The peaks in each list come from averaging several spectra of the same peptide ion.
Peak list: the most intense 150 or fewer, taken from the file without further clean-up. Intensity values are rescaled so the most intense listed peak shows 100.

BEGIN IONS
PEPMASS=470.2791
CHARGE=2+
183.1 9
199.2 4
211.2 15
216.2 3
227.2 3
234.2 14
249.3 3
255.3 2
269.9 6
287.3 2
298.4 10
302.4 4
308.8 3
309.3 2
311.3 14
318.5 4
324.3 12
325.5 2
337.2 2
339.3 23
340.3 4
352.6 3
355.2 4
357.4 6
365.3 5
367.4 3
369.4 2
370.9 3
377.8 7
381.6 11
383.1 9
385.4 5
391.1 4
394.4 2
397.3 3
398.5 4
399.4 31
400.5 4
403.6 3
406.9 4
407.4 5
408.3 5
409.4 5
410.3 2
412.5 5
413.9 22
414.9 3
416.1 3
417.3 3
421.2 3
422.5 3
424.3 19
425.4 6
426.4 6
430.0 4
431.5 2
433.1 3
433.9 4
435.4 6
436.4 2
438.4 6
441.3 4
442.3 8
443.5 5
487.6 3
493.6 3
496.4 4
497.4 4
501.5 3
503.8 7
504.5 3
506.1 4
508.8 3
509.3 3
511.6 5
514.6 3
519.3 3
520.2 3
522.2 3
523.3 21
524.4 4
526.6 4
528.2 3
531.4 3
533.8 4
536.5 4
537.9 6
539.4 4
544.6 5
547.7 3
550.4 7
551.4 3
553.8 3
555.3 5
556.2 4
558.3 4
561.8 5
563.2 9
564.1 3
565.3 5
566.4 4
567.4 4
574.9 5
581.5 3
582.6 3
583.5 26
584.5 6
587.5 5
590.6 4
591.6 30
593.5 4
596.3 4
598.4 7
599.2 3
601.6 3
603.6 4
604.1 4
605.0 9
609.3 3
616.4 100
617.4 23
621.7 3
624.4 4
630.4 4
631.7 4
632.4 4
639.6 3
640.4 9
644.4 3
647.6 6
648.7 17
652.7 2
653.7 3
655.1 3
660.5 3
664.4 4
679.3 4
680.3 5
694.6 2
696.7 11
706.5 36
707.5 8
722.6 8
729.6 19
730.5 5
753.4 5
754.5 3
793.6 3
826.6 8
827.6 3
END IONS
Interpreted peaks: 616.4 y6, 706.5 b7, 591.6 b6, 617.4 y6 isotope, 413.9 y8++, 729.6 y7, 211.2 b2, 234.2 y2, 324.3 b3, 183.1 a2, 707.5 b7 isotope, 826.6 y8, 730.5 y7 isotope, 519.3 y5, 793.6 b8, 827.6 y8 isotope
Putative peptide: LPIPGLDSK [confident]
Calculated monoisotopic mass: 938.5437 Da
Share of listed intensity explained: 31%
Bonds covered: 7 of 8
Protein: Apoptosis-inducing factor 1 (aif1, Q10499)
Taxon: Schizosaccharomyces pombe

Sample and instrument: The sample was taken from Schizosaccharomyces pombe. Precursors were fragmented using CID. Low-resolution MS/MS; allow 0.5 m/z on fragment masses.